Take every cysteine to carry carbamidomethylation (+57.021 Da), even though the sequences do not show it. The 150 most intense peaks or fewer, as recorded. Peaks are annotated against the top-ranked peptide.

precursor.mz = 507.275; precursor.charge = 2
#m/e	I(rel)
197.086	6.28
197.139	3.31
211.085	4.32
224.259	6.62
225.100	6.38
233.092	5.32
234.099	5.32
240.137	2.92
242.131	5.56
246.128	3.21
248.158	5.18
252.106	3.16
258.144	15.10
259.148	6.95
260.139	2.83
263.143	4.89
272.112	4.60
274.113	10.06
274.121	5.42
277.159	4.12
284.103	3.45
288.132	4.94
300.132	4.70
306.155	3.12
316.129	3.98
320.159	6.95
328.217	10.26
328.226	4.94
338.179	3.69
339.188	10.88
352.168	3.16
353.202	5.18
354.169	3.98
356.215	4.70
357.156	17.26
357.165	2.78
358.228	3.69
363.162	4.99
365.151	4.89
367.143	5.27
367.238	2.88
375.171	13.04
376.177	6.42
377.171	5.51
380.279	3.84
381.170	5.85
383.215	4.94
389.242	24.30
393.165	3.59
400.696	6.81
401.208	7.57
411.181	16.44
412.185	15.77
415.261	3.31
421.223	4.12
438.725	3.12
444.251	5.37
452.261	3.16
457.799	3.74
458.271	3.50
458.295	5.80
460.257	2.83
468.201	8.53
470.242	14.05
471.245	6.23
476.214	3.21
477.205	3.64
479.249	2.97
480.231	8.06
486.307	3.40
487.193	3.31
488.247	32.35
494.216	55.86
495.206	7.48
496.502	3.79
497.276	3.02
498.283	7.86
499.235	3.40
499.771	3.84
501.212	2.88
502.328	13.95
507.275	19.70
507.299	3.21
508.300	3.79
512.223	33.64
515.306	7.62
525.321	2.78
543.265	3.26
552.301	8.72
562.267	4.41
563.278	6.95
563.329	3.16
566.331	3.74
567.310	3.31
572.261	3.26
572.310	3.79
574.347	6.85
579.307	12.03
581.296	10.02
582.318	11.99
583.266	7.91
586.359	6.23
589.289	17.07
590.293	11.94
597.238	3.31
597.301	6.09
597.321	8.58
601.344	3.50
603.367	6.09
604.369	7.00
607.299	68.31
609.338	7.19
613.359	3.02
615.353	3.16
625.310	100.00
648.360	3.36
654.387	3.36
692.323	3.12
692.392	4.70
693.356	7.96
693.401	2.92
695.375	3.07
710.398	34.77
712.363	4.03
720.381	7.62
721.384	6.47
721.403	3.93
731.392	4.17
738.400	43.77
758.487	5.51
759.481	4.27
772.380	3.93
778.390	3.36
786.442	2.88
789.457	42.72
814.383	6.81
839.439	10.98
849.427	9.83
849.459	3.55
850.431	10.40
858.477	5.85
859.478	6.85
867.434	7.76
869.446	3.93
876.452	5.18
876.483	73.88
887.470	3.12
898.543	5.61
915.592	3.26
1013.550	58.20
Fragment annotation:
389.242  y3 +LEK
502.328  y4 +L
603.367  y5 +T
789.457  y6 +W
876.483  y7 +S
225.100  b2 +HS
411.181  b3 +W
512.223  b4 +T
625.310  b5 +L
738.400  b6 +L
867.434  b7 +E
258.144  y2-H2O
586.359  y5-NH3
858.477  y7-H2O
859.478  y7-NH3
393.165  b3-H2O
494.216  b4-H2O
607.299  b5-H2O
720.381  b6-H2O
849.427  b7-H2O
597.321  a5
710.398  a6
507.275  precursor 2+
1013.550  precursor
246.128  int. SW-CO
274.121  int. SW
328.226  int. TLL
357.156  int. SWT-H2O
375.171  int. SWT
376.177  int. SWT iso1
721.384  b6-H2O iso1
850.431  b7-H2O iso1
Peptide: HSWTLLEK, probability 0.99
PTMs: none | Molecular formula: C47H72N12O13 | Theoretical neutral mass: 1012.5342 Da | Explained intensity: 53% | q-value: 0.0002 | Measured neutral mass: 1012.535 Da

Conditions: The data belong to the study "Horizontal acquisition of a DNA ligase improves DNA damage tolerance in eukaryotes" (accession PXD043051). Organism of origin: Adineta vaga. The sample: material: whole animal soluble protein extract. Enzyme: trypsin. The data come from timsTOF Pro.